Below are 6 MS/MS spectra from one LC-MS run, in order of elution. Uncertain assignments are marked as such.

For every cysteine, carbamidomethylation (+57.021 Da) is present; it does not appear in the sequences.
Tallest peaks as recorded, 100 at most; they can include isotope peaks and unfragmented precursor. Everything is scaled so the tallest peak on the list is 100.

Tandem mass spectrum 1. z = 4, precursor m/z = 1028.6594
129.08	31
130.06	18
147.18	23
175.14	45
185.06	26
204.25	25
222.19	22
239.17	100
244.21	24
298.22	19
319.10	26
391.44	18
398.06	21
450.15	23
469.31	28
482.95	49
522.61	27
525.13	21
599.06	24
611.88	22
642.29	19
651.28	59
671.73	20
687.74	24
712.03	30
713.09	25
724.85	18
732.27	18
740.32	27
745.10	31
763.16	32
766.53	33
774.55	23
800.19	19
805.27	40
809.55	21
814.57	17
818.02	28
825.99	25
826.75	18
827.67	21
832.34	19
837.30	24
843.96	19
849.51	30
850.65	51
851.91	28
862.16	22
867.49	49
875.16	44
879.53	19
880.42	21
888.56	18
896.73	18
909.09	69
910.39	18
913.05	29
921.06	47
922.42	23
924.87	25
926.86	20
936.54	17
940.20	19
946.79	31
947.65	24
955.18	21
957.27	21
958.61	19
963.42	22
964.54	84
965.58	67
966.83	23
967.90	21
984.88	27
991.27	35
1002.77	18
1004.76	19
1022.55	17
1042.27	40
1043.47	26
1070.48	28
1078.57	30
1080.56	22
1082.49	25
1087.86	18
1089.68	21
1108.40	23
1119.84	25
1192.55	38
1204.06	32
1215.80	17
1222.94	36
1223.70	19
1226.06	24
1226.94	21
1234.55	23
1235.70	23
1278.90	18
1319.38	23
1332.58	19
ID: THNDEDNENT(ph)ANDKGSDKDNNS(ph)VEDNNPTDFLTDR as its M+1 isotope
Estimated confidence: 40%
Could also be: THNDEDNENT(ph)ANDKGS(ph)DKDNNSVEDNNPTDFLTDR as its M+1 isotope [30%]; THNDEDNENTANDKGS(ph)DKDNNS(ph)VEDNNPTDFLTDR as its M+1 isotope [20%]
These differ only in where the modification sits.
Fragment annotation (first sequence): 175.14 [y1], 239.17 [b2], 482.95 [y8++], 651.28 [y5], 766.53 [y6], 851.91 [y14++], 867.49 [y7], 909.09 [y15++], 964.54 [y8], 1042.27 [b19-H3PO4++], 1078.57 [y9], 1192.55 [y10]

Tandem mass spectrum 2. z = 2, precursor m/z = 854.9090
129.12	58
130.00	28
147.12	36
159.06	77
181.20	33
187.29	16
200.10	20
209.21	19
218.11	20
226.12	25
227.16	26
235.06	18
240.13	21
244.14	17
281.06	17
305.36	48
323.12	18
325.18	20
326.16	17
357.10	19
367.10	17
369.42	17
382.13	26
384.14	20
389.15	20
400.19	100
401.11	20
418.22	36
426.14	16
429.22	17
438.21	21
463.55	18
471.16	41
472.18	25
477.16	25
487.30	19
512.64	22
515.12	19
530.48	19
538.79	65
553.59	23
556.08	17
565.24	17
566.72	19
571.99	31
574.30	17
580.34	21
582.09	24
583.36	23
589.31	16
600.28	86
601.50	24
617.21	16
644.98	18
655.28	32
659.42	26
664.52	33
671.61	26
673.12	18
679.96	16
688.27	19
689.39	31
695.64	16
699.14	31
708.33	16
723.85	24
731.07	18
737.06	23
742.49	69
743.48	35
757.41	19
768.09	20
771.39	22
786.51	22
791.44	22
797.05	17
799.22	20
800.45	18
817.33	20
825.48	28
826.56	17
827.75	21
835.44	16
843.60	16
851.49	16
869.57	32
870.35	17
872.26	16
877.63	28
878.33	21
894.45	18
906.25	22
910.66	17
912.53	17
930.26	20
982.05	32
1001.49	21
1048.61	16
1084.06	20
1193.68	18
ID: unknown

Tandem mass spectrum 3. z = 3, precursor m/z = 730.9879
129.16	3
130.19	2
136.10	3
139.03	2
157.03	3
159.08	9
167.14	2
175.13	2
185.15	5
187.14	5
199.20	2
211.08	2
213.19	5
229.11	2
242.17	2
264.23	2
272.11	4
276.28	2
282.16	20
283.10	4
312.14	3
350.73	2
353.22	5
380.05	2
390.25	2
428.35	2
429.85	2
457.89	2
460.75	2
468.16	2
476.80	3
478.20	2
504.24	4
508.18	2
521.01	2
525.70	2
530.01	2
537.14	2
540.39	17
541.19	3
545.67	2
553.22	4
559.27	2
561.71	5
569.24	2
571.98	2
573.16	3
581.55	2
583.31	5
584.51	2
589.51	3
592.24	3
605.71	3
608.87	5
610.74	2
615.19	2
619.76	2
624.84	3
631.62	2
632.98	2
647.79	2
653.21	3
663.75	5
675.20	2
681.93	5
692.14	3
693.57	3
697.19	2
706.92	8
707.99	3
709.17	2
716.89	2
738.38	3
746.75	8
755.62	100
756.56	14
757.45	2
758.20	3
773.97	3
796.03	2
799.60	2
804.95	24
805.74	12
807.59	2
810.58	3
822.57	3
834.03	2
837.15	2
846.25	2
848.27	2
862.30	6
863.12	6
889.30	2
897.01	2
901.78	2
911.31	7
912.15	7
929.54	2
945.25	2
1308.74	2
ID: S(ph)DSPDVPSMDQIREYNTR as its M+1 isotope
Estimated confidence: 65%
Could also be: SDS(ph)PDVPSMDQIREYNTR as its M+1 isotope [30%]
These differ only in where the modification sits.
Fragment annotation (first sequence): 136.10 [immonium Y], 175.13 [y1], 272.11 [b3-H3PO4], 276.28 [y2], 390.25 [y3], 540.39 [y8++], 553.22 [y4], 583.31 [b6-H3PO4], 706.92 [y11++], 755.62 [y12++], 804.95 [y13++]

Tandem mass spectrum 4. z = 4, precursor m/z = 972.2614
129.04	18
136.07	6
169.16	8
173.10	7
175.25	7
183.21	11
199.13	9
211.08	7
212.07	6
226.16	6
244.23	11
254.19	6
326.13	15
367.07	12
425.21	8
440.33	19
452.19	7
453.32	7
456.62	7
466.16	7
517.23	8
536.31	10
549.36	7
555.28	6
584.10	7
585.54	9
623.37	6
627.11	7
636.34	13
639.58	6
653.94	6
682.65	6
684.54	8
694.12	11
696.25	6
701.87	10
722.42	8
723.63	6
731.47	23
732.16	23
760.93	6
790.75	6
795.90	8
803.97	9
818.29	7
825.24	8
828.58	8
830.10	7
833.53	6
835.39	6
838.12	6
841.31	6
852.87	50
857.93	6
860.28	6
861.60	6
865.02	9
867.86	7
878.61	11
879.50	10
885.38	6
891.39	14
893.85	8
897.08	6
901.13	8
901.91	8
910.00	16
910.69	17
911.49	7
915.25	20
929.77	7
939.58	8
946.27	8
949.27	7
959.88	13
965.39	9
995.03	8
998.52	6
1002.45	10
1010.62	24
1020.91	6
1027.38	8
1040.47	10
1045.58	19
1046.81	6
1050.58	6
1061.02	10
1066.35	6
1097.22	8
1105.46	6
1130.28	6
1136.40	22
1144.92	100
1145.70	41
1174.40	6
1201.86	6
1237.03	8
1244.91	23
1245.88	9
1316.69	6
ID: TKPLPVEPAS(ph)PSISLPTATVDNQPSGQVDSRPLHIR as its M+1 isotope
Estimated confidence: 55%
Could also be: TKPLPVEPASPS(ph)ISLPTATVDNQPSGQVDSRPLHIR as its M+1 isotope [15%]; TKPLPVEPASPS(ph)ISLPTATVDN(deam)QPSGQVDSRPLHIR [10%]; TKPLPVEPASPS(ph)ISLPTATVDNQ(deam)PSGQVDSRPLHIR [10%]
Fragment annotation (first sequence): 175.25 [y1], 425.21 [y3], 440.33 [b4], 636.34 [b6], 694.12 [b14-H3PO4++], 731.47 [y13++ or y20+++], 852.87 [y15++], 878.61 [y7], 885.38 [b18-H3PO4++], 910.00 [y16++], 959.88 [y17++], 1002.45 [b10-H3PO4], 1045.58 [y19++], 1144.92 [y21++], 1244.91 [y23++]

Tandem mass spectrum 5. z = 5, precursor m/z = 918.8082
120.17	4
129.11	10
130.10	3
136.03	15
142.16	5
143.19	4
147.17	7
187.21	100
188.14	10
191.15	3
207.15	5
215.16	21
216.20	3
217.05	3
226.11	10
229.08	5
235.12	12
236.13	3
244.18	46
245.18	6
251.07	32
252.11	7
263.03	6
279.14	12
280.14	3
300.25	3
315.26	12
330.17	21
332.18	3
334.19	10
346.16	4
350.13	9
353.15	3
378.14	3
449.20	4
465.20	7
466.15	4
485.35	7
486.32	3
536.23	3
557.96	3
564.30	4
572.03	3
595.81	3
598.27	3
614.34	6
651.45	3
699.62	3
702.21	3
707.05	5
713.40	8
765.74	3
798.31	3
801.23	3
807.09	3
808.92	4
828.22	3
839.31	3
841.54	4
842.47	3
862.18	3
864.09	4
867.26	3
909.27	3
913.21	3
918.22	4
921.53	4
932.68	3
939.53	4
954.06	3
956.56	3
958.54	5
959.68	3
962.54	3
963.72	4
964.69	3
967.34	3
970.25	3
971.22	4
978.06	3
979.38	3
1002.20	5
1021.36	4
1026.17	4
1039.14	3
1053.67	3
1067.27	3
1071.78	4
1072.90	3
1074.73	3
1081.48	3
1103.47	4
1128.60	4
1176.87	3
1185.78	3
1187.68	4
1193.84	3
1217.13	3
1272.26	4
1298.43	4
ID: TLDYADFADDS(ph)EEIKDEDVDHQTSDLENNNNDKVEGLAPK as its M+1 isotope
Estimated confidence: 35%
Could also be: TLDYADFADDSEEIKDEDVDHQTS(ph)DLENNNNDKVEGLAPK as its M+1 isotope [30%]; TLDYADFADDSEEIKDEDVDHQT(ph)SDLENNNNDKVEGLAPK as its M+1 isotope [20%]
These differ only in where the modification sits.
Fragment annotation (first sequence): 120.17 [immonium F], 129.11 [y1-H2O], 136.03 [immonium Y], 147.17 [y1], 187.21 [a2], 215.16 [b2], 226.11 [y2-H2O], 244.18 [y2], 315.26 [y3], 330.17 [b3], 485.35 [y5], 486.32 [y5 M+1], 564.30 [b5], 614.34 [y6], 713.40 [y7], 841.54 [y8], 842.47 [y8 M+1], 939.53 [y9-NH3], 956.56 [y9]

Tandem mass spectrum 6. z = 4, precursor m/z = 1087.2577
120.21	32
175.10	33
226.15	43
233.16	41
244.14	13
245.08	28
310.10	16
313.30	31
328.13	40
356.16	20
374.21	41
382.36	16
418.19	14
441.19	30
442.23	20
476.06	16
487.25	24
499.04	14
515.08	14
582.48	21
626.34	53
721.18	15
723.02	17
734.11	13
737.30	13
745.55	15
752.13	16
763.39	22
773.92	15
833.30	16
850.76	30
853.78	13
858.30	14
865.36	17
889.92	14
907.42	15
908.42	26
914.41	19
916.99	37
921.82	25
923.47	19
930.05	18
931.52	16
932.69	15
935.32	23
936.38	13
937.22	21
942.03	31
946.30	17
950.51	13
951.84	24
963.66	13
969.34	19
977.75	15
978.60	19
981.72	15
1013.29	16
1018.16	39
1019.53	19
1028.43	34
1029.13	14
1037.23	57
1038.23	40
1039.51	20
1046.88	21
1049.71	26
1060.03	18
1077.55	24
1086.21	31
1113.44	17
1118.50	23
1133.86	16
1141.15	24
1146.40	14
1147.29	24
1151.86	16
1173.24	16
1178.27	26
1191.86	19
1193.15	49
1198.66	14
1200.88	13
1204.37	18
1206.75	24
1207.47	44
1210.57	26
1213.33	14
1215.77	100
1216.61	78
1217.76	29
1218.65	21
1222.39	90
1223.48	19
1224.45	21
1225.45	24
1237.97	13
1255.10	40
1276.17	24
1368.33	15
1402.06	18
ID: unassigned

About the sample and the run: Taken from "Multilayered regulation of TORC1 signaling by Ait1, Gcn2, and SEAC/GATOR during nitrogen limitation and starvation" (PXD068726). Source organism: Saccharomyces cerevisiae. Digestion of the proteins employed trypsin. Instrument used: Orbitrap Fusion Lumos. Fragment masses are of low resolution, good to about 0.5 m/z.